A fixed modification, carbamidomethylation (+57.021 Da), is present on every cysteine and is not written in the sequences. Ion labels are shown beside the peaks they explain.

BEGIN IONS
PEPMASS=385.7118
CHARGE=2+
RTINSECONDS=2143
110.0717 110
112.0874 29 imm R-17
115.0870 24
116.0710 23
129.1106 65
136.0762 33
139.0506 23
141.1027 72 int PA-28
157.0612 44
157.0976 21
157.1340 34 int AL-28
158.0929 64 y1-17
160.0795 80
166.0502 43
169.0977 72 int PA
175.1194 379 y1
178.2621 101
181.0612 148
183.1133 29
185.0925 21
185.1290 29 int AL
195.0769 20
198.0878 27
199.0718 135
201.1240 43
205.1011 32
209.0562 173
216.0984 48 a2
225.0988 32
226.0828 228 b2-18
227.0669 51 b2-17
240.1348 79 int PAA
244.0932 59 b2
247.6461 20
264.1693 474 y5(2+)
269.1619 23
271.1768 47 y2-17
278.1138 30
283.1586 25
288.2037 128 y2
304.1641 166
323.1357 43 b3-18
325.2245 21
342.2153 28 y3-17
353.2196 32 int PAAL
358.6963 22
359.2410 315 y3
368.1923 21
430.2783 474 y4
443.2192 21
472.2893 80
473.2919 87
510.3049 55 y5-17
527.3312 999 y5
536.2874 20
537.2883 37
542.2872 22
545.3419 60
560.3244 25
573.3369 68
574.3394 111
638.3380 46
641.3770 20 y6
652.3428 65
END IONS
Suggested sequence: ENPAALR (50%) or ENPAAIR (50%)
I/L variants: identical fragment masses.

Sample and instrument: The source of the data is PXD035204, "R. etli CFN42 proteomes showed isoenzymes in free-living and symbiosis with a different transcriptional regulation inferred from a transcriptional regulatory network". Source species: Rhizobium etli CFN 42. The sample: strain: CFN42; material: free-living cells; setting: free-living culture; time: 6 h growth; medium: minimal medium with ammonium chloride and succinate. Cleaved with trypsin. MS2 spectra: HCD, acquired on LTQ.